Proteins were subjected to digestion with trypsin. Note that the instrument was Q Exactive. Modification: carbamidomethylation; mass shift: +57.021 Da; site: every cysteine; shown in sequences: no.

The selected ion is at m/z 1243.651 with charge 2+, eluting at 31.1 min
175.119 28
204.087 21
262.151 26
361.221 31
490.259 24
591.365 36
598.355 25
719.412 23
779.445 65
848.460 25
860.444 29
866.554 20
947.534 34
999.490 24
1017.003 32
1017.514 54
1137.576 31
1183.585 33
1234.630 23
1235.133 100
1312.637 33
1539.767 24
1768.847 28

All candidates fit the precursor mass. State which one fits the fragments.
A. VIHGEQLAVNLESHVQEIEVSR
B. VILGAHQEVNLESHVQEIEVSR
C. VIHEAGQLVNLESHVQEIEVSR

Answer: B (VILGAHQEVNLESHVQEIEVSR). b and y ions matched in the spectrum: 11 for A, 14 for B and 11 for C.

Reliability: confident, 99%
Peak labels:
y1	175.119
y2	262.151
y3	361.221
y4	490.259
b6	591.365
b7	719.412
b8	848.460
y7	860.444
b9	947.534
y17²⁺	1017.003
y20²⁺	1137.576
y10	1183.585
parent-H2O²⁺	1234.630
parent-NH3²⁺	1235.133
y11	1312.637
y13	1539.767